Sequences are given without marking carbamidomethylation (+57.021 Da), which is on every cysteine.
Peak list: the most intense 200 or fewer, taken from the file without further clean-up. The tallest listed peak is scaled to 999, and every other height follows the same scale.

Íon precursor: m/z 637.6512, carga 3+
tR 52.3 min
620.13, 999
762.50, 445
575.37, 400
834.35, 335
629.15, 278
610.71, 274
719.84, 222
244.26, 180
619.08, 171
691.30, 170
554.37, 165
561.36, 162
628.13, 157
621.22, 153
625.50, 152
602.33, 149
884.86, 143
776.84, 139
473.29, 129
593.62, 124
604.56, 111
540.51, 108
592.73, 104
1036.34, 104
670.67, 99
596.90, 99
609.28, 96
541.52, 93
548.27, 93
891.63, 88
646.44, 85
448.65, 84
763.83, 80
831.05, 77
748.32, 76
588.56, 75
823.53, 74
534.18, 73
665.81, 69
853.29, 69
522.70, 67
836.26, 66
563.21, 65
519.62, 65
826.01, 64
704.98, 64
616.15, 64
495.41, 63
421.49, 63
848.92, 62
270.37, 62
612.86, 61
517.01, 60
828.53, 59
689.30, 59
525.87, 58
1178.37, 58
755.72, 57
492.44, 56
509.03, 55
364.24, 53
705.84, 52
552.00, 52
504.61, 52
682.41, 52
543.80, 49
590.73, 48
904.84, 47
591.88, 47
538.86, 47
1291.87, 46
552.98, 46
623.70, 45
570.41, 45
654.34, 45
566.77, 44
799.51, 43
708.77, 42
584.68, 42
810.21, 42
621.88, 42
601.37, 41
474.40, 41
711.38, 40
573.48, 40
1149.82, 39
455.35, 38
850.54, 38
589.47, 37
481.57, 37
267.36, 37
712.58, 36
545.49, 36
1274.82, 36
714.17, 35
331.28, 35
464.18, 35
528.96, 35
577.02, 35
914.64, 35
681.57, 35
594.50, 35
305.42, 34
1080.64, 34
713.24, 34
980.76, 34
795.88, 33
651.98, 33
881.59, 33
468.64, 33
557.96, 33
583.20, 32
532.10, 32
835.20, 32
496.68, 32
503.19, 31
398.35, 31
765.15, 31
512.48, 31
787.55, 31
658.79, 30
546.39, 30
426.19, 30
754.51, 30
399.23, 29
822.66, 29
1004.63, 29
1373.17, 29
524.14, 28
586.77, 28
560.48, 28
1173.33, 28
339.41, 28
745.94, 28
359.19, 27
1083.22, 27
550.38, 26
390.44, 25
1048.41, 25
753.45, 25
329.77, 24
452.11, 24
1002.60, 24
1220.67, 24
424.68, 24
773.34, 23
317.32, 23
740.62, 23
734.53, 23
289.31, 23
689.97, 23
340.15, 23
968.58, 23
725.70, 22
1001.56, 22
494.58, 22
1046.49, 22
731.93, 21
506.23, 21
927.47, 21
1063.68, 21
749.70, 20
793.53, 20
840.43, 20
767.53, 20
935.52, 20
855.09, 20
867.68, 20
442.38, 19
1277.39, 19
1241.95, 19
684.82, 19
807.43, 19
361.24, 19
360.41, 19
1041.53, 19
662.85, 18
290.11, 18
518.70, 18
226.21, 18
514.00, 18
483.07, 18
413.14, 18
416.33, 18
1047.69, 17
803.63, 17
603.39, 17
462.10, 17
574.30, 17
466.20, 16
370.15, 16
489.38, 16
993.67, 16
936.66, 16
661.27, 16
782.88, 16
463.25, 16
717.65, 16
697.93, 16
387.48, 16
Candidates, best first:
1. AALEWVHDNIAAFGGDPK (confidence 99%)
Mods: none
Theoretical neutral mass: 1909.9323 Da
Error: -0.3 ppm
Backbone bonds with an ion: 9 of 17
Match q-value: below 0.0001
Stretches of unproven order: L3-E4, W5-N9, P17-K18
Peak annotations:
| m/z | ion |
|---|---|
| 244.26 | y2 |
| 359.19 | y3 |
| 473.29 | y5 |
| 620.13 | y6 |
| 691.30 | y7 |
| 762.50 | y8 |
| 763.83 | y14^2+ |
| 884.86 | y16^2+ |
| 1036.34 | b9 |
| 575.37 | b10^2+ |
| 1220.67 | b11 |
| 610.71 | b11^2+ |
| 646.44 | b12^2+ |
| 719.84 | b13^2+ |
| 776.84 | b15^2+ |
| 834.35 | b16^2+ |
| 670.67 | y13^2+ or b6 |
| 474.40 | y5 13C |
| 621.22 | y6 13C |

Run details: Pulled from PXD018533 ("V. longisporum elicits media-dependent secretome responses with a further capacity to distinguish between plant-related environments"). Sampled organism(s): Verticillium longisporum. The sample: strain: Vl43; material: culture supernatant (exoproteome); medium: simulated xylem medium; time: 4 days in test medium after 4 days pre-culture. Cleavage enzyme: trypsin. MS instrument: LTQ Orbitrap Velos | fragmentation: CID. Low-resolution MS/MS; allow 0.5 m/z on fragment masses.